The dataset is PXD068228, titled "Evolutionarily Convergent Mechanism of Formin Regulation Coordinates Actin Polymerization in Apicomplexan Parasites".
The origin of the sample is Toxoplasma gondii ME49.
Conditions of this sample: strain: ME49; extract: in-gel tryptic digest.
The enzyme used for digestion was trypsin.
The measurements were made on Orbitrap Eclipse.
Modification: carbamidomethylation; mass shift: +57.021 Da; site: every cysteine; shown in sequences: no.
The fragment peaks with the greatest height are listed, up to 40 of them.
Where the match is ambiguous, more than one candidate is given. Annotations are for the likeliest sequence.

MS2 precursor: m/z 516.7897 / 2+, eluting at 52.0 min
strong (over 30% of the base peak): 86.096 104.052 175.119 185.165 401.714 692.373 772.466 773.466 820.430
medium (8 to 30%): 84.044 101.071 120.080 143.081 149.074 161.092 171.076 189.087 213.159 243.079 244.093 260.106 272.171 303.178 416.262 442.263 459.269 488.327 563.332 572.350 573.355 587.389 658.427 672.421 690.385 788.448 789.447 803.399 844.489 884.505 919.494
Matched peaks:
175.119	y1 +R
488.327	y4 +SLL
587.389	y5 +V
658.427	y6 +A
773.466	y7 +D
844.489	y8 +A
189.087	b2 +ST
171.076	b2-18
161.092	a2
86.096	imm L/I
Likeliest peptide: STADAVSLLR
How sure: confident
Modifications: none; Formula: C43H77N13O16; Precursor mass error: +3.6 ppm; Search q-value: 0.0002; Taxon: Toxoplasma gondii; Observed mass: 1031.565 Da
Likely co-fragmented peptide: LVQEFLQR [z=2] - b2 213.159, y2 303.178, y3 416.262, y4 563.332, y5 692.373, y6 820.430